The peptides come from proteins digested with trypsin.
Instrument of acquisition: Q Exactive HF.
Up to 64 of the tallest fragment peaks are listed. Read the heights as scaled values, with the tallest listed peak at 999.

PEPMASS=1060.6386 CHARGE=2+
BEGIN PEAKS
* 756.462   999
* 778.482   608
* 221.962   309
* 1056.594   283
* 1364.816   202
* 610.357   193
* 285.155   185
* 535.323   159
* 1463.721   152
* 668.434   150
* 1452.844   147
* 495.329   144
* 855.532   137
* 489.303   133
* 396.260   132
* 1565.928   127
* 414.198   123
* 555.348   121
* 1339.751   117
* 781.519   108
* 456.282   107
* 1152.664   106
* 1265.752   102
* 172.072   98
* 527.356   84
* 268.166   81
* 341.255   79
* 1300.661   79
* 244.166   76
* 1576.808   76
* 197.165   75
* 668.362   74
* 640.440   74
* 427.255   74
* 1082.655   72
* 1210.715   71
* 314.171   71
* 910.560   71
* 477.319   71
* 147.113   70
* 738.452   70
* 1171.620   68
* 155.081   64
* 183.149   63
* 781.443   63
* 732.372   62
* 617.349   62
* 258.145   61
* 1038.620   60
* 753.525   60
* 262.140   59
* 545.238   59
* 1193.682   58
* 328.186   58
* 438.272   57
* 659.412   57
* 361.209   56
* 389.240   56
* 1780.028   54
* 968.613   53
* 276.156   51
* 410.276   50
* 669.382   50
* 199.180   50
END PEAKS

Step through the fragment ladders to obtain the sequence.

Precursor m/z 1060.6386, charge 2+, neutral mass 2119.263 Da.

The y series is read from the C-terminus and starts from water plus a proton (19.018):
y1 147.113: +128.095 = K
y2 262.140: +115.027 = D
y3 361.209: +99.069 = V
y4 489.303: +128.094 = K
y6 659.412: +170.109 = a gap consistent with A + V, or G + L/I
y7 756.462: +97.050 = P
y8 855.532: +99.070 = V
y9 968.613: +113.081 = L/I
y10 1082.655: +114.042 = N
y11 1210.715: +128.060 = Q
y12 1339.751: +129.036 = E
y13 1452.844: +113.093 = L/I
y14 1565.928: +113.084 = L/I
y16 1780.028: +214.100 = a gap consistent with D + V
What is left from the last y ion to MH+: 340.24 = residues not identified by this step

Here is the b series, read from the N-terminus and starting from a proton (1.007):
b? 341.255: +340.248 = residues not identified by this step
b? 456.282: +115.027 = D
b? 555.348: +99.066 = V
b? 668.434: +113.086 = L/I
b? 781.519: +113.085 = L/I
b? 910.560: +129.041 = E
b? 1038.620: +128.060 = Q
b? 1152.664: +114.044 = N
b? 1265.752: +113.088 = L/I
b? 1364.816: +99.064 = V

Result: <340.248>DVLLEQNLVP<170.109>KVDK, incomplete where a mass is shown. I and L are not distinguished.

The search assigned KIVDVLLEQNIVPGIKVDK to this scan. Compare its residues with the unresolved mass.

340.248 Da is KIV, whose residues add up to 340.247.
170.109 Da is GI, whose residues add up to 170.106.
Its calculated mass is 2119.262 Da, and the precursor gives 2119.263.

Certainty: 99%
What each peak is: 756.462 y7+ | 1364.816 b12+ | 610.357 internal PGIKVD | 668.434 b6+ | 1452.844 y13+ | 495.329 internal PGIKV | 855.532 y8+ | 489.303 y4+ | 396.260 internal PGIK | 1565.928 y14+ | 555.348 b5+ | 1339.751 y12+ | 781.519 b7+ | 456.282 b4+ | 1152.664 b10+ | 1265.752 b11+ | 527.356 a5+ | 268.166 internal PGI | 341.255 b3+ | 640.440 a6+ | 427.255 internal IVDV | 1082.655 y10+ | 1210.715 y11+ | 314.171 internal VDV | 910.560 b8+ | 147.113 y1+ | 738.452 y7-H2O+ | 155.081 internal PG | 1038.620 b9+ | 753.525 a7+ | 262.140 y2+ | 1193.682 y11-NH3+ | 328.186 internal IVD | 438.272 b4-H2O+ | 659.412 y6+ | 361.209 y3+ | 1780.028 y16+ | 968.613 y9+